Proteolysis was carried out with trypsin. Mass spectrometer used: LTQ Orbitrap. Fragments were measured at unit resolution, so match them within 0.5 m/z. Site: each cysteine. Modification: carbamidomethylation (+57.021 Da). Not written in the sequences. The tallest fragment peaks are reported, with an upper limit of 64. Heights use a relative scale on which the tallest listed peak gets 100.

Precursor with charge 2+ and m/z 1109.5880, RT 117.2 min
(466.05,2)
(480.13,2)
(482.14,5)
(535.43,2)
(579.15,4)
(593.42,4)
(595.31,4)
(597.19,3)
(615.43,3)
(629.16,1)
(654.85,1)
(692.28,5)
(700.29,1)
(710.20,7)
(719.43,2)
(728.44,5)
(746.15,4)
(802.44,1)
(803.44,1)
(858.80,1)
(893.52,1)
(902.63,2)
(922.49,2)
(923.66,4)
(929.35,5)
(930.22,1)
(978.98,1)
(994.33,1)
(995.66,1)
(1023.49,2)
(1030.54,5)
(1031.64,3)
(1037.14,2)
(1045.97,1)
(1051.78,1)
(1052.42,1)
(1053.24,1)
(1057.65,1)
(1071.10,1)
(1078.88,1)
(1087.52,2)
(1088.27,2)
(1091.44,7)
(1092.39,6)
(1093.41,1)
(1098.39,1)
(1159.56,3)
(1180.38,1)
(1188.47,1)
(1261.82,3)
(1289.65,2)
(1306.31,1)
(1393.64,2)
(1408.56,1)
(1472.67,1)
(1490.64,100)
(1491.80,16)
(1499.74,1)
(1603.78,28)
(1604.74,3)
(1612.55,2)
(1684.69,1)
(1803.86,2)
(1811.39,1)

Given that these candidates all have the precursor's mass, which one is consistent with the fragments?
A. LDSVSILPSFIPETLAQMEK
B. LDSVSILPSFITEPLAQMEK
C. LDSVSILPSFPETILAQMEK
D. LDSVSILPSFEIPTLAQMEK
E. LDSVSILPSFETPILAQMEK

Best fit: E

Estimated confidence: 99%
Matched peaks:
- 597.19: b6-H2O
- 615.43: b6
- 710.20: b7-H2O
- 728.44: b7
- 746.15: y13²⁺
- 902.63: y16²⁺
- 929.35: y8
- 930.22: y8 isotope
- 1030.54: y9
- 1031.64: y9 isotope
- 1159.56: y10
- 1490.64: y13
- 1491.80: y13 isotope
- 1603.78: y14
- 1604.74: y14 isotope
- 1803.86: y16